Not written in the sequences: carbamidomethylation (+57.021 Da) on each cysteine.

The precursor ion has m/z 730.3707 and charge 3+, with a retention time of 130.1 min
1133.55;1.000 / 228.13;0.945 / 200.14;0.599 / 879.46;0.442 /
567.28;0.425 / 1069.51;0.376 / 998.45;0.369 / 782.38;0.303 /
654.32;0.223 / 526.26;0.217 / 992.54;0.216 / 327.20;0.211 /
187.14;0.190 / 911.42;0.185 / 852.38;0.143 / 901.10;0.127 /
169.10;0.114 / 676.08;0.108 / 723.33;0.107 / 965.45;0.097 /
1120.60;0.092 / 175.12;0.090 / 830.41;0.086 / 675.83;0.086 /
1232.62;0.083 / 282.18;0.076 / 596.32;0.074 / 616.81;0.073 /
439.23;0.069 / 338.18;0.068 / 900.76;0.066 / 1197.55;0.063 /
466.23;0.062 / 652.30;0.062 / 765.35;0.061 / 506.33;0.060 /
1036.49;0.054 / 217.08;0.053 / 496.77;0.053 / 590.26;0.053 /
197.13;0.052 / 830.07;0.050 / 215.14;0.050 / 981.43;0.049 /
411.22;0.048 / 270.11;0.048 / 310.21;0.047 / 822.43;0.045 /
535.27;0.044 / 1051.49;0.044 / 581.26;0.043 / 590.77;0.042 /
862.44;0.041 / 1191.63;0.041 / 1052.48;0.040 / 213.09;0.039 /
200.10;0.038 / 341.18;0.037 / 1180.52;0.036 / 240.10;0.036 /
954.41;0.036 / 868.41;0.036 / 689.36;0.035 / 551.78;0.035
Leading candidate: VPLPVNSDGLQASEQQSTYR (0.90)
PTMs: none | Mass error: +6.5 ppm | Explained intensity: 32% | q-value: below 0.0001 | Neutral mass: 2188.090 Da | Stretches of unproven order: V1-P2, P4-V5, N6-D8
Marked peaks:
879.46 b9
998.45 y8
782.38 y6
654.32 y5
526.26 y4
992.54 b10
911.42 y7
1120.60 b11
175.12 y1
439.23 y3
338.18 y2
1197.55 y10
765.35 y6-17
506.33 b5
197.13 b2
981.43 y8-17
310.21 b3
822.43 b8
1051.49 y9-18
590.77 y10-17^2+
862.44 b9-17
1191.63 b12
1180.52 y10-17

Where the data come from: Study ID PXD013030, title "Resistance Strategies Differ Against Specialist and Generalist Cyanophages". Digestion protease: trypsin. The spectra come from Q Exactive, and fragmentation was by HCD.